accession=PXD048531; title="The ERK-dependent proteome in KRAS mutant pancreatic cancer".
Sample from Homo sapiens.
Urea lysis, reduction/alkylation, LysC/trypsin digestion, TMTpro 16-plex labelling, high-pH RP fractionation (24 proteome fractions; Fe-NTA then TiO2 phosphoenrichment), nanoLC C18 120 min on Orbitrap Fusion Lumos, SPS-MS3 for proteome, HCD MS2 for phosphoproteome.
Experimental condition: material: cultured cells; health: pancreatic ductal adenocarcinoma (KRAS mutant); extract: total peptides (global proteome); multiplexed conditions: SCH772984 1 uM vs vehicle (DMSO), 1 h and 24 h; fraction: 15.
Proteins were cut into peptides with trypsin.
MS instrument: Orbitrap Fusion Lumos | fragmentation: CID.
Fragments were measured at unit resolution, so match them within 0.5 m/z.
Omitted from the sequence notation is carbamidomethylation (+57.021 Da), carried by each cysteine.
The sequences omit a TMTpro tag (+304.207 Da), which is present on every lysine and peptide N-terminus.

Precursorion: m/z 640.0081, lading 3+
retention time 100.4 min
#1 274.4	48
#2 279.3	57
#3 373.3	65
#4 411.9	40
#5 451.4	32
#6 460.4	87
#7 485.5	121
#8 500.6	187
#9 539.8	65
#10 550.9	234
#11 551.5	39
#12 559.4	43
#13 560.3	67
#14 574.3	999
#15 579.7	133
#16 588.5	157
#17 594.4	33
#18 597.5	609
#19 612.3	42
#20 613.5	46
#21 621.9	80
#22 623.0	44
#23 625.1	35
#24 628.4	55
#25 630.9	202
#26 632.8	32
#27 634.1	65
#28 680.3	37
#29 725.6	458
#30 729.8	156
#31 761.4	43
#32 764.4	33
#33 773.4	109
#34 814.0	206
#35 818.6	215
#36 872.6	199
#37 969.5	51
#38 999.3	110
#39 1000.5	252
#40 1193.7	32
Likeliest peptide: GYSIPFMGSDVSVVR
Reliability: 99%
Other contenders: -
Modifications: only the fixed ones
Molecular formula: C80[13C]7H137N19[15N]2O25S
Mass error: +1.8 ppm
Intensity explained: 56%
Backbone bonds with an ion: 10 of 14
Protein: Saccharopine dehydrogenase-like oxidoreductase (SCCPDH, Q8NBX0)
Taxon: Homo sapiens
Measured neutral mass: 1917.002 Da
Residues whose order the peaks leave open: G1-S3, P5-F6, S9-D10
Fragment ions: 274.4 y2, 373.3 y3, 460.4 y4, 485.5 b6^2, 550.9 b7^2, 559.4 y5, 579.7 b8^2, 588.5 y11-H2O^2, 594.4 b3-H2O, 597.5 y11^2, 612.3 b3, 680.3 b10^2, 725.6 b4, 729.8 b11^2, 761.4 y7, 764.4 b12-H2O^2, 773.4 b12^2, 814.0 b13-H2O^2, 818.6 y8, 872.6 b14^2, 969.5 b6, 1193.7 y11